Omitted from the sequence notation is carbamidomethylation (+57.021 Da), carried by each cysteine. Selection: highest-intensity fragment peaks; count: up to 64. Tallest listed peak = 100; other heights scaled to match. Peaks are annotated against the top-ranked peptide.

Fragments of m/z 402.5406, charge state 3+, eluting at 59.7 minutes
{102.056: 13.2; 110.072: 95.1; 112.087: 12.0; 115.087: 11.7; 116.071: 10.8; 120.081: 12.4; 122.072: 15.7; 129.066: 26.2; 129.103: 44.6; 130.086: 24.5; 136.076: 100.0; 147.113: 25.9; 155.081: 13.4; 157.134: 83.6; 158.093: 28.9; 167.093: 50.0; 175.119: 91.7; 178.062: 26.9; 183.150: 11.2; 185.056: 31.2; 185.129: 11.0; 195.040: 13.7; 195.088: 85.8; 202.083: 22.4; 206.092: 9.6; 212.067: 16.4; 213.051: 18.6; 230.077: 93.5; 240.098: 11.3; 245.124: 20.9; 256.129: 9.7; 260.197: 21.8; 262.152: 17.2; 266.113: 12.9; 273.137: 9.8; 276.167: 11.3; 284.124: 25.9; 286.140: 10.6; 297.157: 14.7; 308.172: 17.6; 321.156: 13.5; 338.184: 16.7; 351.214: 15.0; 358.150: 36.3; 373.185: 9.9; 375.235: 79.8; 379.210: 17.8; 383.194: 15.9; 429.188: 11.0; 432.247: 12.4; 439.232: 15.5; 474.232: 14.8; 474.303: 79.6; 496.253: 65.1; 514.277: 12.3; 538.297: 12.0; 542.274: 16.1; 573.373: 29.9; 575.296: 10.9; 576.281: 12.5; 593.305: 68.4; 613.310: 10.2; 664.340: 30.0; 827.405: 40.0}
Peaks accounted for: 175.119 -> y1 +R, 338.184 -> y2 +Y, 439.232 -> y3 +T, 496.253 -> y4 +G, 593.305 -> y5 +P, 297.157 -> y5++, 664.340 -> y6 +A, 827.405 -> y7 +Y, 185.129 -> b2 +AL, 379.210 -> b4 +GH, 542.274 -> b5 +Y, 613.310 -> b6 +A, 158.093 -> y1-NH3, 321.156 -> y2-NH3, 575.296 -> y5-H2O, 576.281 -> y5-NH3, 157.134 -> a2, 351.214 -> a4, 514.277 -> a5, 155.081 -> PG internal, 167.093 -> GH-CO internal, 195.088 -> GH internal, 256.129 -> PGT internal, 308.172 -> LGH internal, 358.150 -> GHY internal, 429.188 -> GHYA internal, 110.072 -> immonium H, 112.087 -> immonium R-NH3, 136.076 -> immonium Y
Assignment: ALGHYAPGTYR
Estimated probability: 99%
Modified residues: none | Elemental formula: C55H80N16O15 | Precursor error: +0.9 ppm | Explained intensity: 55% | Backbone bonds with an ion: 8 of 10 | Protein: Ferritin-like protein (L490_2750, A0ABR4RIY4) | Location: 83-93 | Precursor neutral mass: 1204.600 Da | Order not fixed by the main ion series: A1-L2, G3-H4

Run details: Species: Bordetella bronchiseptica. Sample conditions: material: cells; medium: Stainer-Scholte medium. For digestion, trypsin was used. Spectra from Q Exactive.